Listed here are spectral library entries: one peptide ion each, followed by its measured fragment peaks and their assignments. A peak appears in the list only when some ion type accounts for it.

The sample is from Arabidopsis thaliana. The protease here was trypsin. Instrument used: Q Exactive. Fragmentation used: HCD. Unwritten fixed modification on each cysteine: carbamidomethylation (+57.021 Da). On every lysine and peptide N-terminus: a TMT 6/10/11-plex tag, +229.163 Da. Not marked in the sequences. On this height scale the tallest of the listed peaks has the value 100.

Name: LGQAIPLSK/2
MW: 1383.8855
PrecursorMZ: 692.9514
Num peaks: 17
230.17 89 cleaved tag
315.26 11 a1
343.25 16 b1
376.27 28 y1
400.28 8 b2
463.31 14 y2
500.34 8 a3
528.33 24 b3
571.38 8 a4
599.37 48 b4
673.44 100 y4
684.46 21 a5
712.45 55 b5
786.53 13 y5
857.57 11 y6
922.61 7 b7
1042.65 11 y8
P(correct): 0.99

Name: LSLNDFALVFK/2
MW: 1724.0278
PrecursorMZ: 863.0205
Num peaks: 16
120.08 49 Imm-F
230.17 97 cleaved tag
315.26 18 a1
343.25 46 b1
376.27 100 y1
430.28 38 b2
523.34 36 y2
622.41 20 y3
657.41 17 b4
772.43 42 b5
854.50 23 prec-NH3 2+
919.51 29 b6
953.59 23 y6
990.54 33 b7
1103.62 28 b8
1202.67 32 b9
P(correct): 0.99

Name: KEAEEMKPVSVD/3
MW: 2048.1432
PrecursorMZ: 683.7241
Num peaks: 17
230.17 76 cleaved tag
284.16 21 internal PVS
358.74 31 b2 2+
394.26 16 b3 2+
458.78 32 b4 2+
516.27 36 y5
523.30 49 b5 2+
588.82 20 b6 2+
677.72 30 prec-H2O 3+
678.05 50 prec-NH3 3+
767.45 100 b7 2+
865.51 23 b9 2+
873.53 18 y6
909.03 19 b10 2+
1004.57 13 y7
1045.60 18 b5
1176.63 18 b6
P(correct): 0.99

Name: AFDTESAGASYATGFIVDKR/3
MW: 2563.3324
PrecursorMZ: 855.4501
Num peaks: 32
120.08 11 Imm-F
136.08 30 Imm-Y
175.12 21 y1
230.17 66 cleaved tag
266.69 100 y2 2+
301.21 23 b1
532.38 32 y2
563.30 49 b3
630.37 9 y3-NH3
699.90 9 y10 2+
729.45 9 y4-NH3
793.39 20 b5
849.44 26 prec-H2O 3+
859.55 10 y5
862.41 10 b6-H2O
877.49 9 y15-H2O 2+
880.43 14 b6
886.48 12 y15 2+
951.48 20 b7
1001.53 17 y17 2+
1006.62 11 y6
1008.50 23 b8
1046.61 11 y7-NH3
1063.65 21 y7
1079.53 21 b9
1132.58 14 y19 2+
1148.54 16 b10-H2O
1164.70 28 y8
1166.55 16 b10
1195.61 17 b19 2+
1235.73 19 y9
1398.79 10 y10
P(correct): 0.99

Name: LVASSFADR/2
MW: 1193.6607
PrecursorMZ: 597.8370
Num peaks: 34
120.08 17 Imm-F
157.11 2 y1-H2O
158.09 12 y1-NH3
175.12 100 y1
187.07 3 internal AD
230.17 60 cleaved tag
273.12 15 y2-NH3
290.15 3 y2
315.26 26 a1
334.14 3 internal FAD
343.25 49 b1
344.16 10 y3-NH3
361.18 3 y3
393.18 2 internal ASSF
414.33 5 a2
442.32 26 b2
491.22 3 y4-NH3
508.25 4 y4
513.36 20 b3
582.38 3 b4-H2O
588.83 12 prec-H2O 2+
589.33 12 prec-H2O 2+ isotope
595.28 5 y5
600.39 19 b4
659.43 5 a5
669.41 19 b5-H2O
682.32 12 y6
687.42 40 b5
735.34 3 y7-H2O
753.35 31 y7
816.48 9 b6-H2O
852.42 55 y8
905.53 13 b7
1020.55 45 b8
P(correct): 0.99